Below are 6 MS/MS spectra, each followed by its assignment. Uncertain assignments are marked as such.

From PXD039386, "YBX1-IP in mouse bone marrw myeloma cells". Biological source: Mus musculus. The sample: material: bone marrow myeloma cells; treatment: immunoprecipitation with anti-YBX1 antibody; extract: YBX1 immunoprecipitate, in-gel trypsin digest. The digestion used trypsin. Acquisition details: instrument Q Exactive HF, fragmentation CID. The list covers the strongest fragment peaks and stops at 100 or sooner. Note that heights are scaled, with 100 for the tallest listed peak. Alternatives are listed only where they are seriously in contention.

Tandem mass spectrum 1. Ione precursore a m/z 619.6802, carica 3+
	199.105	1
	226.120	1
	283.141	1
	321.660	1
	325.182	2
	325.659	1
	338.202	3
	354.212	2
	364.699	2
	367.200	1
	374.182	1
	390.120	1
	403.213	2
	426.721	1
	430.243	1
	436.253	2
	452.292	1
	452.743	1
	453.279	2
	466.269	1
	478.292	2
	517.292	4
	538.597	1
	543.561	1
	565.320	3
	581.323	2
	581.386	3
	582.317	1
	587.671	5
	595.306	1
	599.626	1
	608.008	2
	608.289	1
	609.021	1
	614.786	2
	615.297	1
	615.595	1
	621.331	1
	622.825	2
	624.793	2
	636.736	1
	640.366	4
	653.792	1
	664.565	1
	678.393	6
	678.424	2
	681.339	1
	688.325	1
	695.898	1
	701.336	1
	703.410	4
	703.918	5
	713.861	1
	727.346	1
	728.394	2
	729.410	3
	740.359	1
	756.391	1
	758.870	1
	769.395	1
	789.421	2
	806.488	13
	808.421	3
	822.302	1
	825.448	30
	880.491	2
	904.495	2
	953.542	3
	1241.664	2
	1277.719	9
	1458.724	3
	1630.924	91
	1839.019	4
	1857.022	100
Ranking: {"PEPQKPQVKPPEDIVR": 0.99}
Formula: C83H137N23O25
Error: +1.7 ppm
Organism: Mus musculus
Fragment ions: 199.105: a2; 226.120: internal PQ; 354.212: internal PQK; 364.699: y6++; 403.213: b7++; 452.743: b8++; 453.279: internal KPQV; 565.320: b10++; 582.317: y10-NH3++; 678.393: internal PQKPQV; 703.410: y12++; 703.918: y12++ M+1; 728.394: y6; 808.421: y7-NH3; 825.448: y7; 880.491: y15++; 904.495: b8; 953.542: y8; 1277.719: y11; 1630.924: y14; 1857.022: precursor

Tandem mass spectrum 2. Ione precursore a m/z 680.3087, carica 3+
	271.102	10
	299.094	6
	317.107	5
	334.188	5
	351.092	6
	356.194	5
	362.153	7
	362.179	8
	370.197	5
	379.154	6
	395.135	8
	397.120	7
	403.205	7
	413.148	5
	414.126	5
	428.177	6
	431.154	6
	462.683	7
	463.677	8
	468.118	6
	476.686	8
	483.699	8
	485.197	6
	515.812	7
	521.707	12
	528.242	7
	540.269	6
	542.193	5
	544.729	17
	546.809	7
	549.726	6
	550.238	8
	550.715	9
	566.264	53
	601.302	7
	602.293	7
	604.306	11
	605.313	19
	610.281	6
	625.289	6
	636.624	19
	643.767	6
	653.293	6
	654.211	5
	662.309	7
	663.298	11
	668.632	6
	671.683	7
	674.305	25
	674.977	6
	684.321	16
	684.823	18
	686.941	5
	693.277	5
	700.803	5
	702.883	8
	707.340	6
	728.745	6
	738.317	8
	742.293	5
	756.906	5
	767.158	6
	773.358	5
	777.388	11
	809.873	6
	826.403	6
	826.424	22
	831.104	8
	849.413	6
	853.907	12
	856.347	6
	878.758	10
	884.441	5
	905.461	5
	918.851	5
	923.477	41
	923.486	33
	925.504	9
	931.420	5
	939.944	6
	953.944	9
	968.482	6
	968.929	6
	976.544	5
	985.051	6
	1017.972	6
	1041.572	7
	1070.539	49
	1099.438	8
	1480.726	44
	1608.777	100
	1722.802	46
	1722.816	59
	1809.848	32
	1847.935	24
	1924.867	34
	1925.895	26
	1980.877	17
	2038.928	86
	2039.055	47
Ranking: {"GGN(deam)SNGALC(cam)HFPFLYNNR": 0.65, "GGNSN(deam)GALC(cam)HFPFLYNNR": 0.30}
Positional isomers that this scan does not fully resolve.
Organism: Mus musculus
Fragment ions for the first candidate: 299.094: b4-H2O; 317.107: b4; 356.194: internal NGAL; 403.205: y3; 413.148: b5-H2O; 414.126: b5-NH3; 431.154: b5; 476.686: b10-NH3++; 485.197: b10++; 549.726: b11-H2O++; 566.264: y4; 604.306: y9++; 674.305: precursor-H2O+++; 684.321: y10++; 684.823: y10++ M+1; 826.424: y6; 923.477: y7; 953.944: y16-H2O++; 1070.539: y8; 1099.438: b11-NH3; 1480.726: y11; 1608.777: y13; 1722.816: y14; 1809.848: y15; 1924.867: y16; 2038.928: precursor

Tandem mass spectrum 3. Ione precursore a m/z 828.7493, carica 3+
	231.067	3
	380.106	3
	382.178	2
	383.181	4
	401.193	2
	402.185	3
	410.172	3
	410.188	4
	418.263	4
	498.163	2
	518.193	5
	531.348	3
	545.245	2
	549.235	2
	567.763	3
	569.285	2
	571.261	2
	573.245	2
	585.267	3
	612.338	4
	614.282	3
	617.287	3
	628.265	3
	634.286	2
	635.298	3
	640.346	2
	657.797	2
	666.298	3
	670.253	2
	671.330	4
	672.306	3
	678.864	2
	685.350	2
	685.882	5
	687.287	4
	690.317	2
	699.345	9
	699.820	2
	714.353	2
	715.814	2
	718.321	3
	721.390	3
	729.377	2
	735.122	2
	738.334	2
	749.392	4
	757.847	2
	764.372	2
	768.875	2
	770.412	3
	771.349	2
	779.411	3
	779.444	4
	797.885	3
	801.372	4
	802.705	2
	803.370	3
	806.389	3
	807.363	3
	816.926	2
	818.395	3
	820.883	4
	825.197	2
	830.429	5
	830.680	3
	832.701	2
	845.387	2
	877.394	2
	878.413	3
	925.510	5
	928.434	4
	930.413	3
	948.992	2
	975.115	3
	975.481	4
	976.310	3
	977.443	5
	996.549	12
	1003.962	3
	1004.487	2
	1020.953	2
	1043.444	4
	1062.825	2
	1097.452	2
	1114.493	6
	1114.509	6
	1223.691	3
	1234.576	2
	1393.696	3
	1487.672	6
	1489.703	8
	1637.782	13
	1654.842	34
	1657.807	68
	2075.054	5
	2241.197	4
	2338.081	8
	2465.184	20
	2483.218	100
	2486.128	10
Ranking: {"SNAHYNLQN(deam)AFNLAEQHLGLTK": 0.95}
Formula: C109H166N32O35
Error: +2.7 ppm
Organism: Mus musculus
Fragment ions: 410.172: b4; 418.263: y4; 531.348: y5; 545.245: a5; 549.235: b10-NH3++; 573.245: b5; 612.338: y11++; 670.253: b6-NH3; 685.882: y12++; 687.287: b6; 721.390: y13++; 771.349: b14-H2O++; 779.444: y7-NH3; 925.510: y8; 928.434: b8; 977.443: b17++; 996.549: y9; 1043.444: b9; 1097.452: b10-NH3; 1114.493: b10; 1223.691: y11; 2075.054: y18; 2338.081: b21

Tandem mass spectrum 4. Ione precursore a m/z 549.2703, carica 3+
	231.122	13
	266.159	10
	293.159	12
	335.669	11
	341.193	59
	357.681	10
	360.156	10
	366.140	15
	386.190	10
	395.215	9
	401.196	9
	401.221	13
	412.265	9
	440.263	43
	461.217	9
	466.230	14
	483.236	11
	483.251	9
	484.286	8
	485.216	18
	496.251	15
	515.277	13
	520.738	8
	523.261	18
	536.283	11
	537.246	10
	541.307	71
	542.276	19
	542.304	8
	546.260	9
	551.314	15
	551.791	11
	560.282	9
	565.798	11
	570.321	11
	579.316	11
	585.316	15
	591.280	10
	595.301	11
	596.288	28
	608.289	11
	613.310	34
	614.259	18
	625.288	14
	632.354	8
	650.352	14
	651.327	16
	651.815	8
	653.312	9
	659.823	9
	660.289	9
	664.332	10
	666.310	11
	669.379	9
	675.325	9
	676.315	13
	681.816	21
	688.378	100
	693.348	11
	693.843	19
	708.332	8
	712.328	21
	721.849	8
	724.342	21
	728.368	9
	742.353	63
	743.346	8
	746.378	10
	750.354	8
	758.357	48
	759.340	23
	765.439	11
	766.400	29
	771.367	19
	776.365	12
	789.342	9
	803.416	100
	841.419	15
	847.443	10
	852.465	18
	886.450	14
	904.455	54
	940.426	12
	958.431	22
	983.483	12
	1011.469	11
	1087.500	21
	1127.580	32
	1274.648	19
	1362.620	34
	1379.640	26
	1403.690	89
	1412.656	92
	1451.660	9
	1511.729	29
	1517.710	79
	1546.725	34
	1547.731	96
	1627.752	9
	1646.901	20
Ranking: {"KHEAFETDFTVH(cam)K": 0.70, "other": 0.30}
Fragment ions: 266.159: b2; 341.193: y2; 440.263: y3; 485.216: internal HEAF; 541.307: y4; 542.276: internal FTVH(cam); 585.316: a5; 595.301: b5-H2O; 596.288: b5-NH3; 613.310: b5; 653.312: b11++; 681.816: y11-H2O++; 688.378: y5; 724.342: b6-H2O; 742.353: b6; 750.354: b12++; 759.340: y12++; 803.416: y6; 886.450: y7-H2O; 904.455: y7; 940.426: b8-H2O; 958.431: b8; 1087.500: b9-H2O; 1362.620: y11-H2O; 1517.710: y12

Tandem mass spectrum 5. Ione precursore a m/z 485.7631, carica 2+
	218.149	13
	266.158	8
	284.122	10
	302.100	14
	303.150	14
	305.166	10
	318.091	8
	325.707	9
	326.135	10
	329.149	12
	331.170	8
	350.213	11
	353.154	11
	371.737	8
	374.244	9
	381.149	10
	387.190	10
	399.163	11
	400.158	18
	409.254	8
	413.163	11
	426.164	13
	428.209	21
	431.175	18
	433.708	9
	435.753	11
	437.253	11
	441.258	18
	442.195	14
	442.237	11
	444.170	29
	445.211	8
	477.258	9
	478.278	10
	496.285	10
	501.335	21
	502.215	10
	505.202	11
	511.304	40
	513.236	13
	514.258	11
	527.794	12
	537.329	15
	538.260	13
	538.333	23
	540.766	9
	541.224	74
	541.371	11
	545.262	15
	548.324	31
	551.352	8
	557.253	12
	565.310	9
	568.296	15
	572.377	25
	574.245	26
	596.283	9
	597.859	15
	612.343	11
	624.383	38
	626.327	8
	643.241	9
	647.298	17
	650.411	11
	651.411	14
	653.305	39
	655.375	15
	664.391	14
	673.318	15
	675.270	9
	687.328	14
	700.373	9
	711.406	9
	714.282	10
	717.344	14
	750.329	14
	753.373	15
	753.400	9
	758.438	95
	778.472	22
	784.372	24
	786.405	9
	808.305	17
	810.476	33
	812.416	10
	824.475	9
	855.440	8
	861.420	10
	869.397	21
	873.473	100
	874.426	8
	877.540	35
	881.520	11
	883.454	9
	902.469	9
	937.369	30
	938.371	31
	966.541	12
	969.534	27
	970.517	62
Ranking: {"PDGEAALVAK": 0.99}
Formula: C42H71N11O15
Error: -1.5 ppm
Organism: Mus musculus
Fragment ions: 218.149: y2; 302.100: internal DGE; 477.258: precursor-NH3++; 501.335: y5; 541.224: b6; 572.377: y6; 753.373: b8; 758.438: y8; 873.473: y9; 970.517: precursor

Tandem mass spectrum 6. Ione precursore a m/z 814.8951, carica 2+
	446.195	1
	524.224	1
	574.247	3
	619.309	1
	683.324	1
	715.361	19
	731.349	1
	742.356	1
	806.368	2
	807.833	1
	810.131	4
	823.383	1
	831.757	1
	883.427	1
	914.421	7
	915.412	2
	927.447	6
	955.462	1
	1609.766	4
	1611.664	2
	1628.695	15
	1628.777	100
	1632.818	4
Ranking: {"DTQTQKPDPPASSEK": 0.90}
Formula: C67H109N19O28
Error: +4.1 ppm
Organism: Mus musculus
Fragment ions: 574.247: b5; 715.361: y7; 914.421: b8; 927.447: y9; 1628.777: precursor